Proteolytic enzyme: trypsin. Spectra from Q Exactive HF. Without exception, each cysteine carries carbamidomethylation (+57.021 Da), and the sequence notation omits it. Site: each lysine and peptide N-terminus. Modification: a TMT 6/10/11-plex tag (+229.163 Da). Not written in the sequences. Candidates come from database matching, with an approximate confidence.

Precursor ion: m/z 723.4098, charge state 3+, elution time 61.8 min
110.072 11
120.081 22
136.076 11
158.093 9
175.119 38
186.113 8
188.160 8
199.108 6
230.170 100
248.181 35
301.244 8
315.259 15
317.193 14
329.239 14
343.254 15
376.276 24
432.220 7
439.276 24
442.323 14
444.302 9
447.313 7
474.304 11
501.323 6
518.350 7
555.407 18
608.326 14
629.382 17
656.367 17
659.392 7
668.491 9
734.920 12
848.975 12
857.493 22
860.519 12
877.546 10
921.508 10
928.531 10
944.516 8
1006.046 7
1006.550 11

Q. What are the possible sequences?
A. LTGQLDAFSEPTFRK
Conf.: confident, 99%

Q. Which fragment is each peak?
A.
m/z 230.170: whole tag
m/z 439.276: y5++
m/z 376.276: y1+
m/z 857.493: b6+
m/z 120.081: imm F
m/z 629.382: b4+
m/z 656.367: y9++
m/z 315.259: a1+
m/z 343.254: b1+
m/z 860.519: y5-NH3+
m/z 877.546: y5+
m/z 928.531: b7+
m/z 444.302: b2+
m/z 501.323: b3+
Looks chimeric with: VLLITADRDQNVELSVR/3 at m/z 724.08, with y1+ 175.119, b2+ 442.323, y4+ 474.304, b3+ 555.407, b4+ 668.491, y8+ 944.516